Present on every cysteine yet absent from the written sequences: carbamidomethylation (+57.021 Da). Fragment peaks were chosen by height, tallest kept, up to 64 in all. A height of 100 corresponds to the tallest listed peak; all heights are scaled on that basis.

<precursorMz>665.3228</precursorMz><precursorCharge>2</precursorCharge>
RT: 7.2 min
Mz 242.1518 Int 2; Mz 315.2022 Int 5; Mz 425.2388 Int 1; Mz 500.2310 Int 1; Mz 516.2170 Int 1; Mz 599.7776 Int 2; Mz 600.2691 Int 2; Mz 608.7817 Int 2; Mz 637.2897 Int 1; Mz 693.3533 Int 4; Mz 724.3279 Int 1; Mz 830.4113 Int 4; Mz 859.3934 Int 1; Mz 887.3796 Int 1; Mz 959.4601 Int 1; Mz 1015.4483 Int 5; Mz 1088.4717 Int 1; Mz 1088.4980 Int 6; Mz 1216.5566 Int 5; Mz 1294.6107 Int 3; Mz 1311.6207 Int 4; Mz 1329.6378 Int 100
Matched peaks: y3 315.2022, y6 693.3533, y7 830.4113, y8 959.4601, y9 1088.4980, y10 1216.5566, y10++ 608.7817, b2 242.1518, b4 500.2310, b5 637.2897, b6 724.3279, b7 887.3796, b8 1015.4483, y10-H2O++ 599.7776, y10-NH3++ 600.2691, a7 859.3934, p 1329.6378, internal HSYQ 516.2170
Proposed sequence: LQEEHSYQPAK
Probability: 99%
Next best: n/a
Calculated monoisotopic mass: 1328.6361 Da
Explained intensity: 93%
Cleavages seen: 8 of 10
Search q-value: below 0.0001
Neutral mass: 1328.631 Da

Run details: The material is from Akkermansia muciniphila ATCC BAA-835. The sample: strain: ATCC BAA-835; treatment: monoculture; medium: BHI base medium; material: cell pellet; time: 24 h. enzyme=trypsin. Source instrument: timsTOF Pro.